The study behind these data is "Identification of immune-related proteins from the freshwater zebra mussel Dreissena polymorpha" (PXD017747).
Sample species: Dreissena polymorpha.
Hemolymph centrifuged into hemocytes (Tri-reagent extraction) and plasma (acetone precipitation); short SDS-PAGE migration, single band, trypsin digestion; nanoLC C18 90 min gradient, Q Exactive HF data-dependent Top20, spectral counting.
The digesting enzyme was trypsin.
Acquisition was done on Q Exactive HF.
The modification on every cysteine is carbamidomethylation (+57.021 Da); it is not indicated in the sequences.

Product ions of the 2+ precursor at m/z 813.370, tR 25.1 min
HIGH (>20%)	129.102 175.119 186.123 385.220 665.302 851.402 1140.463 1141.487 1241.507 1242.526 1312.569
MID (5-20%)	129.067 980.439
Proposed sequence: GKQATCESVFNNDR
Est. probability: 0.99
Modifications: only the fixed ones
Elemental formula: C65H104N22O25S
Monoisotopic mass: 1624.7264 Da
Explained intensity: 74%
Cleavages seen: 8 of 13
Species: Dreissena polymorpha
Measured neutral mass: 1624.725 Da
Fragment assignments:
175.119  y1
665.302  y5
851.402  y7
980.439  y8
1140.463  y9
1241.507  y10
1312.569  y11
186.123  b2
385.220  b4